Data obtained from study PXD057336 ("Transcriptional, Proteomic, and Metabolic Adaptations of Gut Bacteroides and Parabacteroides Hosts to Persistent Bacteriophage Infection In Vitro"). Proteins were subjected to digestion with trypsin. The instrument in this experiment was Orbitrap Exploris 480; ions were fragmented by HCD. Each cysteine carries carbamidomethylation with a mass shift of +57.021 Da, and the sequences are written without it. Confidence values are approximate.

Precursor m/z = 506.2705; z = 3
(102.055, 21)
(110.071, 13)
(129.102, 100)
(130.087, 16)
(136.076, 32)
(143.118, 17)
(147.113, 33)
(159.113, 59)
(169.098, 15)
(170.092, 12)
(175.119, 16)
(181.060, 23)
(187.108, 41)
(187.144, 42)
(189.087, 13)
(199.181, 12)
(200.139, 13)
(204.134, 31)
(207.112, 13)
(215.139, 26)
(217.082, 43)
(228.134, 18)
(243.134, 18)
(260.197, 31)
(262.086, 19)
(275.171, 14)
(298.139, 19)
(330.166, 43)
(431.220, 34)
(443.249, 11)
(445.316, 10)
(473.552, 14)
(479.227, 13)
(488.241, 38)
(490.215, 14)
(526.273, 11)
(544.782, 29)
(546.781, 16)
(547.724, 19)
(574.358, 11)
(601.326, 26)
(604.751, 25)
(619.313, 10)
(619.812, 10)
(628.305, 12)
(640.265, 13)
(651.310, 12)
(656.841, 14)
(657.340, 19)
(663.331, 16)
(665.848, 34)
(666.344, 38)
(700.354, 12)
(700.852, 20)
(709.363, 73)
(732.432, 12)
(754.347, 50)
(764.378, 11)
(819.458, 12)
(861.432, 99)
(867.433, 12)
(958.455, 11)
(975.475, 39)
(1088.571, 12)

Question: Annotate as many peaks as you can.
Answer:
m/z 147.11: y_1
m/z 204.13: y_2
m/z 275.17: y_3
m/z 526.27: y_5
m/z 663.33: y_6
m/z 764.38: y_7
m/z 861.43: y_8
m/z 431.22: y_8++
m/z 975.48: y_9
m/z 488.24: y_9++
m/z 544.78: y_10++
m/z 601.33: y_11++
m/z 665.85: y_12++
m/z 709.36: y_13++
m/z 187.11: b_2
m/z 657.34: b_12++
m/z 129.10: y_1-H2O
m/z 130.09: y_1-NH3
m/z 958.46: y_9-NH3
m/z 656.84: y_12-H2O++
m/z 700.35: y_13-H2O++
m/z 700.85: y_13-NH3++
m/z 169.10: b_2-H2O
m/z 298.14: b_3-H2O
m/z 159.11: a_2
m/z 189.09: int. SE-CO
m/z 200.14: int. LN-CO
m/z 215.14: int. EL-CO
m/z 217.08: int. SE
m/z 228.13: int. LN
m/z 243.13: int. EL
m/z 330.17: int. SEL
m/z 443.25: int. SELL
m/z 490.22: int. THNH
m/z 102.06: imm E
m/z 110.07: imm H
m/z 666.34: y_12++ M+1

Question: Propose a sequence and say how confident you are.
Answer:
- VSELLNPTHNHAGK - 90%

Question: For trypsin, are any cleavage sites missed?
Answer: Zero.